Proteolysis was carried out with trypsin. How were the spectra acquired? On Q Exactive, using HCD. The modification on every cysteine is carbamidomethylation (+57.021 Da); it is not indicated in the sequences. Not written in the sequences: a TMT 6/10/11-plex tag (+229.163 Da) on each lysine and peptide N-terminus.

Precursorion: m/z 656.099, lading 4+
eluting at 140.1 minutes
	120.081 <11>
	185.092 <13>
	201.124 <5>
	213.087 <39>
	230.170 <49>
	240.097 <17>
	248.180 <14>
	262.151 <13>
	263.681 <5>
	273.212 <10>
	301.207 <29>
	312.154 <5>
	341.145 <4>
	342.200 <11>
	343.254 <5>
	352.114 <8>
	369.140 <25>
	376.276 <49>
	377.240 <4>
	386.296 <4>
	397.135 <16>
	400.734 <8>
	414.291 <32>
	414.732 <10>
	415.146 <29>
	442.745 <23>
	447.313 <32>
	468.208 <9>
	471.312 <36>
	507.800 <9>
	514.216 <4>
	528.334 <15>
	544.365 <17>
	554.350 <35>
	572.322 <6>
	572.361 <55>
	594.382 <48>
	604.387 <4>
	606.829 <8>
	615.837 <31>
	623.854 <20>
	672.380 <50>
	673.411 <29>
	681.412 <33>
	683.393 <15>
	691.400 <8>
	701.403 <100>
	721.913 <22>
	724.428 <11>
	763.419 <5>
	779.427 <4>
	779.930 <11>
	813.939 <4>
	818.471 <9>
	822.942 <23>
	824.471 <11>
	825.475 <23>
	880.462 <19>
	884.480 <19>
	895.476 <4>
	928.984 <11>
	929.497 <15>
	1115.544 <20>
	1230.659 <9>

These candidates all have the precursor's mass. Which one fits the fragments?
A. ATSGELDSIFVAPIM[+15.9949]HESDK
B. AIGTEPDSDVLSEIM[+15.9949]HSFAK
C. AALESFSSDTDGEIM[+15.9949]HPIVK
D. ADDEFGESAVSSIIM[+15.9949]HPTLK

Final answer: B, AIGTEPDSDVLSEIM[+15.9949]HSFAK.

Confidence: very likely, 90%
Fragment annotation:
376.276 → y1
447.313 → y2
594.382 → y3
681.412 → y4
818.471 → y5
301.207 → b1
414.291 → b2
471.312 → b3
572.361 → b4
701.403 → b5
1115.544 → b9
400.734 → y5-H2O^2+
554.350 → b4-H2O
683.393 → b5-H2O
895.476 → b7-H2O
273.212 → a1
386.296 → a2
544.365 → a4
673.411 → a5
185.092 → internal PD-CO
201.124 → internal LS
213.087 → internal PD
415.146 → internal PDSD
514.216 → internal PDSDV
120.081 → immonium F
230.170 → whole tag